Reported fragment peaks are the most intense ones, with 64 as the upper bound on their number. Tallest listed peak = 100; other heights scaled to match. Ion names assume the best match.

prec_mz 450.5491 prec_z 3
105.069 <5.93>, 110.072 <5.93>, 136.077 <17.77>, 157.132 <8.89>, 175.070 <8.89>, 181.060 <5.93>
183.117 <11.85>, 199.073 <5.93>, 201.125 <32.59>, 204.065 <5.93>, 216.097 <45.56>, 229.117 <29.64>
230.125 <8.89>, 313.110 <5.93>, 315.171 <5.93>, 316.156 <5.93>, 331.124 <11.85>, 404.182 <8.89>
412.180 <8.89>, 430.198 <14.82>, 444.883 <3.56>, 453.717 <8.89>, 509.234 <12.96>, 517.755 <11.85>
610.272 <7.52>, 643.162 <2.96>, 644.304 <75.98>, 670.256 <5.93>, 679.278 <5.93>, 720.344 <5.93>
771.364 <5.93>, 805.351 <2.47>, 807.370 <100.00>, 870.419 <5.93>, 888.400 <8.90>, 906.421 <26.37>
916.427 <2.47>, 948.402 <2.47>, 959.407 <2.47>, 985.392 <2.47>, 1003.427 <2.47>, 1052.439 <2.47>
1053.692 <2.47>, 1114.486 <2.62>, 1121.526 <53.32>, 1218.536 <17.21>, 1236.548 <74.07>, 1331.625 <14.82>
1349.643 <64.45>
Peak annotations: y6 (644.304), y7 +Y (807.370), y7++ (404.182), y8 +V (906.421), y8++ (453.717), y9++ +Q (517.755), y10 +S (1121.526), y11 +D (1236.548), b2 +LD (229.117), b3 +S (316.156), y9-NH3++ (509.234), y11-H2O (1218.536), y11-NH3++ (610.272), a2 (201.125), precursor (1349.643), int(SQ) (216.097), int(DSQ) (331.124), imm. H (110.072), imm. Y (136.077)
Possible peptides:
1) LDSQVYGDHTSK: 0.99
PTMs: none
Theoretical neutral mass: 1348.6259 Da
Matched intensity: 77%
Protein match: Lipoxygenase (LOC101491283, A0A1S2XBN2)
Location: 393-404
Organism: Cicer arietinum
Stretches of unproven order: G7-K12

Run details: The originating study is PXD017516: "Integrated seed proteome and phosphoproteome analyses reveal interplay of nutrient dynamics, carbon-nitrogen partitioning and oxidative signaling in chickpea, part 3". Material from Cicer arietinum was analysed. Recorded for this sample: material: seed; extract: TiO2 phosphopeptide enrichment. The digesting enzyme was trypsin. Analysis was carried out on TripleTOF 6600.